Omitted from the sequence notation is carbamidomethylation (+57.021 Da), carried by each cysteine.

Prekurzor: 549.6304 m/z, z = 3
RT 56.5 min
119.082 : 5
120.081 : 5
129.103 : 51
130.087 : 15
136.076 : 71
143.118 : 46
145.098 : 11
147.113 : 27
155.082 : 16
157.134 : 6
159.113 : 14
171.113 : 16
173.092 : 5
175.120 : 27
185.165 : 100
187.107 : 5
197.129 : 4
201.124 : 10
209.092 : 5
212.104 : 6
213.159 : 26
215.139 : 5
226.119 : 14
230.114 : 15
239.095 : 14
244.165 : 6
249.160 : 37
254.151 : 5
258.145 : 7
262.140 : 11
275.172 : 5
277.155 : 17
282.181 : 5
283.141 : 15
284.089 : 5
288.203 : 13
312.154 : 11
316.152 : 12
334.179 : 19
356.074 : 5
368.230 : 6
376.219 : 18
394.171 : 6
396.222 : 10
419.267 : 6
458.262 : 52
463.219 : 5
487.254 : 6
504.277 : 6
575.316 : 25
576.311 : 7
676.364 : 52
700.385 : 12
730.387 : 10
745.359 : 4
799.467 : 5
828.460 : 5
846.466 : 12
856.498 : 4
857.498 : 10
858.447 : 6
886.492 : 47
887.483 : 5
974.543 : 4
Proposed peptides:
1. IYGIEPGAGLTAQTQK, probability 99%
Chemical formula: C73H119N19O24
Precursor mass error: +1.1 ppm
Matched intensity: 44%
Backbone bonds with an ion: 13 of 15
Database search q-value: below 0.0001
Neutral mass: 1645.869 Da
Fragment assignments:
mz,ion
136.076,immonium Y
676.364,y6
129.103,y1-H2O
249.160,a2
147.113,y1
575.316,y5
334.179,b3
376.219,y3
277.155,b2
130.087,y1-NH3
283.141,internal-PGAG
226.119,internal-PGA
846.466,y8
730.387,b7
396.222,internal-PGAGL
258.145,y2-NH3
576.311,b5
487.254,y4-NH3
858.447,b9
504.277,y4
463.219,internal-YGIE
828.460,y8-H2O
275.172,y2
974.543,y10

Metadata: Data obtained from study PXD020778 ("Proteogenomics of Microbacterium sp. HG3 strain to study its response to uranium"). The biological source of the sample is Microbacterium sp. The sample: strain: HG3. Digestion protease: trypsin. Measured on Q Exactive HF.